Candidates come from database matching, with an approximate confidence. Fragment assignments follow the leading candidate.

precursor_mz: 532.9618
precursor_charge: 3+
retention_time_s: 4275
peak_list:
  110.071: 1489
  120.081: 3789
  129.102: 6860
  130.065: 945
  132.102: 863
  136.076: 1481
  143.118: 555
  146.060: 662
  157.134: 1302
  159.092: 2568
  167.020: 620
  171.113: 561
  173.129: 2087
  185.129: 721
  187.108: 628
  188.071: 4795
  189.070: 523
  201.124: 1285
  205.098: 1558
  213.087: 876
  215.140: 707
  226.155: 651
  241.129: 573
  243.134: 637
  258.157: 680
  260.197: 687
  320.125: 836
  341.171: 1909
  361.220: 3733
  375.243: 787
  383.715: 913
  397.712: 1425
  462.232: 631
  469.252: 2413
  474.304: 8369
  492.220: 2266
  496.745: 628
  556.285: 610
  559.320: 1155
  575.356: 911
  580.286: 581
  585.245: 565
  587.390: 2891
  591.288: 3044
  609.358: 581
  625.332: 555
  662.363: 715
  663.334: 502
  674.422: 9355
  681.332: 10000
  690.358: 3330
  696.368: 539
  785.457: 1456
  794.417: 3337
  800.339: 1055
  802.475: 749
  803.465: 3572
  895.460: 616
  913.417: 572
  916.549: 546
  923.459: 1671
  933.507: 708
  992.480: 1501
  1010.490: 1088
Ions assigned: 361.220: y3 | 474.304: y4 | 587.390: y5 | 674.422: y6 | 803.465: y7 | 916.549: y8 | 258.157: b2 | 469.252: b5 | 681.332: b7 | 341.171: b7++ | 794.417: b8 | 397.712: b8++ | 923.459: b9 | 462.232: b9++ | 1010.490: b10 | 785.457: y7-H2O | 241.129: b2-NH3 | 992.480: b10-H2O | 496.745: b10-H2O++ | 895.460: a9 | 173.129: internal SL-CO | 201.124: internal SL | 213.087: internal PD | 215.140: internal LE-CO | 243.134: internal LE
ID: TRGPGPDLESLISRV 99%
Monoisotopic mass: 1595.8631 Da | Share of listed intensity explained: 54% | Backbone bonds with an ion: 8 of 14 | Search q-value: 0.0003 | Protein: GDP-D-glucose phosphorylase 1 (GDPGP1, Q6ZNW5) | Species: Homo sapiens | Neutral mass: 1595.864 Da | Residues whose order the peaks leave open: T1-R2, G3-G5, P6-D7, S13-V15

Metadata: The study's record names Escherichia coli and Homo sapiens. Sample details: strain: A549; material: cells. Was there a digestion step? No, the peptides were measured without protease treatment. Fragment spectra were generated by HCD and measured on Orbitrap Exploris 480.